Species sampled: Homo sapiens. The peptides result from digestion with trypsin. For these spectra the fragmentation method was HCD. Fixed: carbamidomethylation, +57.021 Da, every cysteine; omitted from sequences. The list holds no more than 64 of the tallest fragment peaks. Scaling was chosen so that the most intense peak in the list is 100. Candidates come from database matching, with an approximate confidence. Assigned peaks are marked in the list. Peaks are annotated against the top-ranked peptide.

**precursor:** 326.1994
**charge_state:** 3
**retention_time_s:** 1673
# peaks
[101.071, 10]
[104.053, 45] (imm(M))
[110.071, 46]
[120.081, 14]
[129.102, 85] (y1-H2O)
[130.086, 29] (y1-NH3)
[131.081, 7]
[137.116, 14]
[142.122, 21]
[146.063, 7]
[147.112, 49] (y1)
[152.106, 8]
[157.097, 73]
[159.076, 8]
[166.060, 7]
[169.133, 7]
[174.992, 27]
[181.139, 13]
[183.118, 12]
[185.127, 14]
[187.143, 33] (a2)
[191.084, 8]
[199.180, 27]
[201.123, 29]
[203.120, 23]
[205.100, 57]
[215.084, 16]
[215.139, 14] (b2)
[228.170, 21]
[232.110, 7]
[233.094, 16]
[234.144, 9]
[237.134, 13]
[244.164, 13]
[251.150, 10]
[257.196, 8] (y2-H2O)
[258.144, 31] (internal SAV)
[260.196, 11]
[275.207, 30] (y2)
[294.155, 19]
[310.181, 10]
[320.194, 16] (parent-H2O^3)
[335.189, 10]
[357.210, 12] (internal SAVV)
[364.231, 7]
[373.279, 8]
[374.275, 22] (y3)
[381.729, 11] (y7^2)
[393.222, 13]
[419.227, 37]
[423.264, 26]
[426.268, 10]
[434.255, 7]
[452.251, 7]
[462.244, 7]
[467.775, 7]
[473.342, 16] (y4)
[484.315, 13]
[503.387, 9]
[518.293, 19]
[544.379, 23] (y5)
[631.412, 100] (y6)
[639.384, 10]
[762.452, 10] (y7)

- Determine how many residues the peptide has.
  9 amino acid residues.

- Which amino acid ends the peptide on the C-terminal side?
  Lysine (K).

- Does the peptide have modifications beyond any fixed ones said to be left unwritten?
  None.

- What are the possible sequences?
  LTMSAVVKK, probability 0.99

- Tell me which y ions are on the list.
  y1, y2, y3, y4, y5, y6 and y7.

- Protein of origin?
  DNA-directed RNA polymerase III subunit RPC3 (POLR3C, Q9BUI4), residues 116 to 124.

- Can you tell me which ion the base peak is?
  m/z 631.412 is identified as y6, representing the last 6 residues (SAVVKK), charge 1+.

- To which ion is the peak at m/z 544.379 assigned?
  The signal at m/z 544.379 is annotated y5: the last 5 residues (AVVKK), charge 1+.